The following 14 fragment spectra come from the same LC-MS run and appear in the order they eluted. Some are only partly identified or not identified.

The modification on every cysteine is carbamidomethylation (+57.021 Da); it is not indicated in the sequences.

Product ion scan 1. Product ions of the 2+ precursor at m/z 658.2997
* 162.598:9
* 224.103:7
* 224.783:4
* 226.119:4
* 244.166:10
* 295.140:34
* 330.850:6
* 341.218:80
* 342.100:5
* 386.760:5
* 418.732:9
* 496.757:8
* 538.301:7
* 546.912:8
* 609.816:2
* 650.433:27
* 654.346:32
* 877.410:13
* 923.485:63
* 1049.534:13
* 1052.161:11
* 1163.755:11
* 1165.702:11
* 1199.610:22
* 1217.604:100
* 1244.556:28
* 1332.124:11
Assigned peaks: b3 (226.12), y2 (244.17), b4-98 (295.14), y3 (341.22), y10-98^2+ (496.76), y6 (654.35), b10-98 (877.41), y9 (923.49), y11-98 (1049.53), y12 (1244.56)
Sequence: APGS[+79.9663]PTAPSEPPK [0.99]

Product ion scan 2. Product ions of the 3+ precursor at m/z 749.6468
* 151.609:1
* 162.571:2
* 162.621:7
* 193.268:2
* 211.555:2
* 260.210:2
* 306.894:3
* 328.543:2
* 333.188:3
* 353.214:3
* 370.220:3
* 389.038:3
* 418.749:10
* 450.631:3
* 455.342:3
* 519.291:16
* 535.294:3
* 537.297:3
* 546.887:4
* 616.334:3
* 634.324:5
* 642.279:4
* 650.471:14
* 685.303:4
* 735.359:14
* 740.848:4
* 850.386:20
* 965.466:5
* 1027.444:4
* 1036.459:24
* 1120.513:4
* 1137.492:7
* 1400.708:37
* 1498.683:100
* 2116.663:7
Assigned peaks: y3 (333.19), y5 (519.29), b5-98 (537.30), y6 (634.32), y7 (735.36), y8 (850.39), y10 (1036.46), y11 (1137.49)
Sequence: KS[+79.9663]PLEEDSGSTGEDTDSVASR [0.75]; else KSPLEEDS[+79.9663]GSTGEDTDSVASR [0.10]
Too few site-determining ions to place the modification firmly.

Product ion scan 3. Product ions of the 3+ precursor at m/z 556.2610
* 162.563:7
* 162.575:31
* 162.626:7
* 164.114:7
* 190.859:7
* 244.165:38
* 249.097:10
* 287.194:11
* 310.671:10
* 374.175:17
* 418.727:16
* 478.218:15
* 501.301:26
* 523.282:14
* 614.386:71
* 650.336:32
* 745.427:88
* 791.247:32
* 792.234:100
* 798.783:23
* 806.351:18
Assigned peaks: y2 (244.17), b2-17 (249.10), internal MLE (374.18), y4 (501.30), y5 (614.39), y6 (745.43), b6-18 (791.25), b6-17 (792.23)
Sequence: QHS[+79.9663]FDNIMLEKPK [0.90]

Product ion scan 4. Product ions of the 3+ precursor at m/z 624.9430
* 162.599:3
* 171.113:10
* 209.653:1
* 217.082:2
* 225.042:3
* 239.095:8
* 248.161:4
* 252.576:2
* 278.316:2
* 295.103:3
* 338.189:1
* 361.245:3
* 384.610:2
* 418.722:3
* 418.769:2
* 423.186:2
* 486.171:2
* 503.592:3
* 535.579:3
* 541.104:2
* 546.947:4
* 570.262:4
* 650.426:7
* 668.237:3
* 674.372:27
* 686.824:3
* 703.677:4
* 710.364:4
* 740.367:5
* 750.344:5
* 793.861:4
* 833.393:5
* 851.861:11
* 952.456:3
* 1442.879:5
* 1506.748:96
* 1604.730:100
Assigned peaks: b2 (171.11), internal SE (217.08), y2 (248.16), y3 (361.25), y6 (674.37), b7-98 (740.37), y14^2+ (851.86), y14-98 (1604.73)
Sequence: GISEQRS[+79.9663]PPS[+79.9663]PSELTK [0.70]; else GIS[+79.9663]EQRSPPS[+79.9663]PSELTK [0.20]
Too few site-determining ions to place the modification firmly.

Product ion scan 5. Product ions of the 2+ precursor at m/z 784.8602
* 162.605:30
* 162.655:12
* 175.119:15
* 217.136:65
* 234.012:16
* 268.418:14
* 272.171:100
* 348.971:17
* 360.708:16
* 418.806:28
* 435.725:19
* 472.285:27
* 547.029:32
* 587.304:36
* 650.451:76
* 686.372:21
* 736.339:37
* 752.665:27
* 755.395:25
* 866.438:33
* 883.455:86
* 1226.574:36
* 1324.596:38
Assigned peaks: y1 (175.12), a2 (217.14), y2 (272.17), y4 (472.29), y5 (587.30), y6 (686.37), y7-98 (755.40), y8-98 (883.46), y11 (1324.60)
Sequence: MLNTQQS[+79.9663]VDSLPR [0.99]

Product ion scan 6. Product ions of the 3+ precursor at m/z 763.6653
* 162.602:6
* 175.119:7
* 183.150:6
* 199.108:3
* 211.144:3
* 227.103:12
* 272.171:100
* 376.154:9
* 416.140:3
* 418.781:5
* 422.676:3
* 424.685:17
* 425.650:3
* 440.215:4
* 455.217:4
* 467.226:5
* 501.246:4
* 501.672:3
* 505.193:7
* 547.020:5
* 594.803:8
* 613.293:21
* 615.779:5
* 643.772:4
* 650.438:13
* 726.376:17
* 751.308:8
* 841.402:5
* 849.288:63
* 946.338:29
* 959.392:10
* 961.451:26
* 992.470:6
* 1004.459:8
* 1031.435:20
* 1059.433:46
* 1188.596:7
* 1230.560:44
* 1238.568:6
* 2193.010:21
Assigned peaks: y1 (175.12), internal PI-28 (183.15), internal PE-28 (199.11), internal PI (211.14), internal PE (227.10), y2 (272.17), b7-98^2+ (376.15), b7-18^2+ (416.14), b8-98^2+ (424.69), internal PEYD (505.19), y5 (613.29), y10^2+ (615.78), y6 (726.38), b7-98 (751.31), y7 (841.40), b7 (849.29), b8 (946.34), b9-98 (961.45), y8 (1004.46), a9 (1031.44), b9 (1059.43), y10 (1230.56)
Sequence: RSS[+79.9663]AHDDPIPEYDLPEDPR [0.50]; else RS[+79.9663]SAHDDPIPEYDLPEDPR [0.45]
Too few site-determining ions to place the modification firmly.

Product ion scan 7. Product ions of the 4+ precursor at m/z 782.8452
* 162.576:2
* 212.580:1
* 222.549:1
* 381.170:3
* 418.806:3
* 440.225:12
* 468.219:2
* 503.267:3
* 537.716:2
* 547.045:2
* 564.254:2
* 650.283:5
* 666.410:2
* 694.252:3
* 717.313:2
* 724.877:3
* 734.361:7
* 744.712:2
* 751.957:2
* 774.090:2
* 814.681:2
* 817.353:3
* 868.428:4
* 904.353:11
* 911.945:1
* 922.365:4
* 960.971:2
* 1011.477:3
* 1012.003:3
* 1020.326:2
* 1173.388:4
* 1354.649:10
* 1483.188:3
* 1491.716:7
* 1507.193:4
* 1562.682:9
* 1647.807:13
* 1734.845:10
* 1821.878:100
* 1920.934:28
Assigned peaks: b4-98 (440.23), y8^2+ (503.27), b6-98 (694.25), b8-98 (922.37), y17^2+ (960.97), b8 (1020.33), y11 (1354.65), y12 (1491.72), y14 (1647.81), y15 (1734.85), y16 (1821.88), y17 (1920.93)
Sequence: RDS[+79.9663]VSS[+79.9663]LDSTVSSGVHPDHPEQYEVIK [0.45]; else RDS[+79.9663]VS[+79.9663]SLDSTVSSGVHPDHPEQYEVIK [0.35]; else RDSVS[+79.9663]S[+79.9663]LDSTVSSGVHPDHPEQYEVIK [0.05]
Too few site-determining ions to place the modification firmly.

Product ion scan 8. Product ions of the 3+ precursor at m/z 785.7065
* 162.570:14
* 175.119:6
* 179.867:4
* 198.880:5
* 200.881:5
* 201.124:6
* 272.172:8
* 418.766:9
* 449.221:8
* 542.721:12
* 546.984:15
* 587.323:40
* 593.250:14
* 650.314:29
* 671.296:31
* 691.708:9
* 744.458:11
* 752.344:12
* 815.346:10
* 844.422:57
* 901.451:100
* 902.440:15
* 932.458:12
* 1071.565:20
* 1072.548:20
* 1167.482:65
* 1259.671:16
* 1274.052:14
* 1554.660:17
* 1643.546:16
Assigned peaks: y1 (175.12), internal SL (201.12), b9^2+ (542.72), y7 (587.32), b10^2+ (593.25), b12^2+ (671.30), y10 (844.42), y11 (901.45), y13 (1071.57), b10-18 (1167.48)
Sequence: HAHS[+79.9663]LESLETVGLGGAEGAVGGAR [0.50]; else HAHSLES[+79.9663]LETVGLGGAEGAVGGAR [0.40]
Too few site-determining ions to place the modification firmly.

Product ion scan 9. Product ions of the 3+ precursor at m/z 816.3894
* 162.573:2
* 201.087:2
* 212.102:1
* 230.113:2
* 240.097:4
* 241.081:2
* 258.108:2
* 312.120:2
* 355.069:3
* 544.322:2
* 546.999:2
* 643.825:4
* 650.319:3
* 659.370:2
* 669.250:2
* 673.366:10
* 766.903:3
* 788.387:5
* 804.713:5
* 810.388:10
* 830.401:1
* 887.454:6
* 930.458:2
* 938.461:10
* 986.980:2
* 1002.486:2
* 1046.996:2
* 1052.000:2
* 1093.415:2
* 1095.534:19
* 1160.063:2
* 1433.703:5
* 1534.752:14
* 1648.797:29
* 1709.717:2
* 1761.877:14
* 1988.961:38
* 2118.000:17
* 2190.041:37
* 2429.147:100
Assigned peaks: internal EA (201.09), a2 (230.11), b2-18 (240.10), b2-17 (241.08), b2 (258.11), b3-17 (312.12), y5 (544.32), y11^2+ (643.83), b11-18^2+ (650.32), b6-17 (669.25), y6 (673.37), y7 (788.39), p-18^3+ (810.39), b14^2+ (830.40), y8 (887.45), y16^2+ (938.46), y17-17^2+ (986.98), y9 (1002.49), y19^2+ (1095.53), y20^2+ (1160.06), y12 (1433.70), y13 (1534.75), y14 (1648.80), y15 (1761.88), y19 (2190.04)
Sequence: QEAENNLNTFRQDVDEAALNR [0.99]

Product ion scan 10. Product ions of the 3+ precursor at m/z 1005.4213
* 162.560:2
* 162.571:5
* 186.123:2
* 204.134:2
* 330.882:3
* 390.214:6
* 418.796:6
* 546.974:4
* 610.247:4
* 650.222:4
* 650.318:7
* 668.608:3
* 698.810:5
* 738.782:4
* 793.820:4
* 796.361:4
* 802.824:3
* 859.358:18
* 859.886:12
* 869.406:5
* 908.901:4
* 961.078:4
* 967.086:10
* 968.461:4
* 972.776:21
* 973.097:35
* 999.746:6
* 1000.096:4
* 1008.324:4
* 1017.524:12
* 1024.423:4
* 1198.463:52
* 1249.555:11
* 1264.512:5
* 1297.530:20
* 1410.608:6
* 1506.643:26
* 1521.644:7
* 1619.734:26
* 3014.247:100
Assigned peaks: y2-18 (186.12), y2 (204.13), y3 (390.21), b14^2+ (738.78), b15-18^2+ (793.82), b15^2+ (802.82), b16^2+ (859.36), b9-98 (869.41), b17^2+ (908.90), p-98^3+ (972.78), p-17^3+ (999.75), b10 (1024.42), y10 (1198.46), b13-98 (1249.56), y11 (1297.53), y12 (1410.61), b15-98 (1506.64), y13-17 (1521.64), b16-98 (1619.73), p (3014.25)
Sequence: AGSRLS[+79.9663]AEDGGHEEQLVSFDNDDDWGK [0.45]; else AGS[+79.9663]RLSAEDGGHEEQLVSFDNDDDWGK [0.45]
Too few site-determining ions to place the modification firmly.

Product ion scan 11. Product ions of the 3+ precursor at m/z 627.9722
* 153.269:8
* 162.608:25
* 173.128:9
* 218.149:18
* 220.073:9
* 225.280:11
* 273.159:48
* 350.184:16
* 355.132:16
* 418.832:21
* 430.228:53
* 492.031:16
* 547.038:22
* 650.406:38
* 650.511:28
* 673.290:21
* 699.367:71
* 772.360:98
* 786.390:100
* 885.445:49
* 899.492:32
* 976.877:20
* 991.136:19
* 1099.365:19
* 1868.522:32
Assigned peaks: y2 (218.15), y7^2+ (350.18), y4 (430.23), b7-98 (673.29), y7 (699.37), b8-98 (772.36), y8 (786.39), b9-98 (885.45), y9 (899.49)
Sequence: AS[+79.9663]GQAFEVILSPTAPDAK [0.90]

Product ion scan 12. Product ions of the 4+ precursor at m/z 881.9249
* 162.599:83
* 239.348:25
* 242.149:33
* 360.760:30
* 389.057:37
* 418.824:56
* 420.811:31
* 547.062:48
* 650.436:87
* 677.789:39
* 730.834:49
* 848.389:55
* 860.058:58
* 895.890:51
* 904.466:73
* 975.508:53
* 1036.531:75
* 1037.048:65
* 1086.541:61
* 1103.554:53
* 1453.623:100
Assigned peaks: b2 (242.15), b12^2+ (677.79), y9 (904.47), y10 (975.51), y20^2+ (1036.53), y11-17 (1086.54), y11 (1103.55), b13 (1453.62)
Sequence: IQSDVTHS[+79.9663]AMFGVPVSQSTQQLQAATAEASLNK [0.25]; else IQS[+79.9663]DVTHSAMFGVPVSQSTQQLQAATAEASLNK [0.20]; else IQSDVT[+79.9663]HSAMFGVPVSQSTQQLQAATAEASLNK [0.10]
Too few site-determining ions to place the modification firmly.

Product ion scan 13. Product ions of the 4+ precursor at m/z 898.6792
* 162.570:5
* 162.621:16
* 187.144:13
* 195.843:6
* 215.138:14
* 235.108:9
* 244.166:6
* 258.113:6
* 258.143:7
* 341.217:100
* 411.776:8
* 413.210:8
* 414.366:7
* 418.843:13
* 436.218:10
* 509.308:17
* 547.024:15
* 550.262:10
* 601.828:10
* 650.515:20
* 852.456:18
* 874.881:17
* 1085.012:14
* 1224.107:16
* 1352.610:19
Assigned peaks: internal IT-28 (187.14), internal IT (215.14), b2 (235.11), y2 (244.17), internal ISG (258.14), y3 (341.22), y5 (509.31), y8 (852.46), b13 (1352.61)
Sequence: AYLGPGSTS[+79.9663]PVELITNSTSISGYGSGYQTNPAPPK [0.30]; else AYLGPGS[+79.9663]TSPVELITNSTSISGYGSGYQTNPAPPK [0.05]
Too few site-determining ions to place the modification firmly.

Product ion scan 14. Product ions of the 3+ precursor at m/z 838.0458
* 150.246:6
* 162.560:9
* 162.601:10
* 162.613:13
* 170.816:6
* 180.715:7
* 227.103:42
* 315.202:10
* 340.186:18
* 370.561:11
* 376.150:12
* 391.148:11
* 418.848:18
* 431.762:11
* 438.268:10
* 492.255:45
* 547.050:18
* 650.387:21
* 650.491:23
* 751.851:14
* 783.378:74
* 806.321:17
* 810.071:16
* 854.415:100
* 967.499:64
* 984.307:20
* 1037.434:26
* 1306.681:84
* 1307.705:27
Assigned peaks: internal PE (227.10), internal PEI (340.19), internal PDY (376.15), y4 (492.26), y6 (783.38), y7 (854.42), y8 (967.50), b9-98 (1037.43), y11 (1306.68)
Sequence: TFCGT[+79.9663]PDYIAPEIIAYQPYGR [0.50]; else T[+79.9663]FCGTPDYIAPEIIAYQPYGR [0.35]
Too few site-determining ions to place the modification firmly.

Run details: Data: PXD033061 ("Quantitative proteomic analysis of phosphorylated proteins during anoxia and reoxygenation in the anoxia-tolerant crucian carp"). Sample: Carassius carassius. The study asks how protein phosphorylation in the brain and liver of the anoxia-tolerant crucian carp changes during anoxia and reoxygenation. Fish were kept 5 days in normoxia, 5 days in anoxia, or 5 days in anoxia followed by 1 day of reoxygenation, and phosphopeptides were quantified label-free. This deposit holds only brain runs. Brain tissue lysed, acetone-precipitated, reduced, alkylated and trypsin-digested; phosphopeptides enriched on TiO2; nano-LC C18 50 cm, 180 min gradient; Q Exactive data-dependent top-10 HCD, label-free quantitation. Conditions of this sample: material: brain; extract: phosphopeptides (TiO2 enrichment). The sample was digested using trypsin. MS instrument: Q Exactive.